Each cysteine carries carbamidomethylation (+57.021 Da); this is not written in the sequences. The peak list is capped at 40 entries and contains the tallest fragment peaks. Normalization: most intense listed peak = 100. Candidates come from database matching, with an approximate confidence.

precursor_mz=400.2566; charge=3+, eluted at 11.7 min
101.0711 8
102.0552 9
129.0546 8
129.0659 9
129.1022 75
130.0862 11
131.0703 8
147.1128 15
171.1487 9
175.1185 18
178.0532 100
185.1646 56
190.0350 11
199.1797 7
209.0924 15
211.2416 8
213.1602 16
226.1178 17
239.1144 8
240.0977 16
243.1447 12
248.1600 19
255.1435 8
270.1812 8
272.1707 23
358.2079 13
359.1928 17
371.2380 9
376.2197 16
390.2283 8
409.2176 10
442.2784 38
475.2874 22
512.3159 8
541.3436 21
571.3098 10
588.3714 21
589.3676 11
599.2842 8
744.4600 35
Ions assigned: 147.1128 = y1; 248.1600 = y2; 376.2197 = y3; 475.2874 = y4; 588.3714 = y5; 744.4600 = y7; 213.1602 = b2; 512.3159 = b5; 129.1022 = y1-H2O; 130.0862 = y1-NH3; 358.2079 = y3-H2O; 359.1928 = y3-NH3; 185.1646 = a2; 270.1812 = int. GVL; 101.0711 = Imm-Q
Ranked matches:
1. LVNKGVLVQTK [firm]
Mods: none
Calculated monoisotopic mass: 1197.7445 Da
Mass error: +2.9 ppm
Bonds covered: 8 of 10
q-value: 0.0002
Neutral mass: 1197.748 Da
Order taken from the database: L1-V2, N3-K4

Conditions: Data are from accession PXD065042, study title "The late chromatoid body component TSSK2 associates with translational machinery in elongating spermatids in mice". The specimen is from Mus musculus. Digestion of the proteins employed trypsin. Instrument used: Q Exactive HF. Fragmentation used: HCD.